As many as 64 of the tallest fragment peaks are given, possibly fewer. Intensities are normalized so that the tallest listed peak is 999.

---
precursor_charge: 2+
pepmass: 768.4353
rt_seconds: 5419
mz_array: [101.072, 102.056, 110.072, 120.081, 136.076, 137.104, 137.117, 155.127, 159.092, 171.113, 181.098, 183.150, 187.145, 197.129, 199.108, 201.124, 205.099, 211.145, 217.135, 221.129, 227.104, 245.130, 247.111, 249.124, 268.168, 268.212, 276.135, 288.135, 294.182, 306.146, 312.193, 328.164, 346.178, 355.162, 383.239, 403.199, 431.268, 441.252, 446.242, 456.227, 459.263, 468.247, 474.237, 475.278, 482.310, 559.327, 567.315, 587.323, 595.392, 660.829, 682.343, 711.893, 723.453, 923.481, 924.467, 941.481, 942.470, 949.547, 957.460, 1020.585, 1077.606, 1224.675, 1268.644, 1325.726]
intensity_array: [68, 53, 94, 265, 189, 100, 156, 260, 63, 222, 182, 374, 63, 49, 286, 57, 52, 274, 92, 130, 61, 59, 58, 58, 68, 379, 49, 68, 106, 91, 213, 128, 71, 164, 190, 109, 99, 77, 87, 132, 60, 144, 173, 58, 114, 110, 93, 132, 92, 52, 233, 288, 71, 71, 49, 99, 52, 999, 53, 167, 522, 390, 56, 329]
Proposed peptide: LPTFGAPEQLVDLK(+8.01), secure, 99%
Mods: a heavy SILAC label on K14
Calculated mass: 1534.8486 Da
Error: +4.8 ppm
Intensity explained: 85%
Cleavages seen: 12 of 13
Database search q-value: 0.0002
From protein: E3 ubiquitin/ISG15 ligase TRIM25 (TRIM25, Q14258)
Position in protein: 403-416
Taxon: Homo sapiens
Residues the ladder does not order: P7-E8
Ions assigned:
155.13,y1
268.21,y2
383.24,y3
482.31,y4
595.39,y5
723.45,y6
949.55,y8
475.28,y8^2
1020.59,y9
1077.61,y10
1224.68,y11
1325.73,y12
711.89,y13^2
211.15,b2
312.19,b3
459.26,b4
587.32,b6
941.48,b9
137.12,y1-H2O
294.18,b3-H2O
441.25,b4-H2O
183.15,a2
431.27,a4
559.33,a6
171.11,int PT-CO
181.10,int PT-H2O
199.11,int PT
205.10,int FG
221.13,int TF-CO
227.10,int PE
249.12,int TF
276.14,int FGA
288.14,int TFG-H2O
306.15,int TFG
328.16,int PTF-H2O
346.18,int PTF
355.16,int PEQ
403.20,int PTFG
468.25,int PEQL
474.24,int PTFGA
567.32,int PEQLV
682.34,int PEQLVD
101.07,imm. Q
102.06,imm. E
120.08,imm. F

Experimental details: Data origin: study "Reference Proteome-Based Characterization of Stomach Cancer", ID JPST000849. Sampled organism(s): Homo sapiens. Recorded for this sample: strain: SNU-16; material: cells; health: stomach cancer; fraction: fraction 6. Enzymatic digestion was performed using trypsin. Acquisition details: instrument Q Exactive, fragmentation HCD.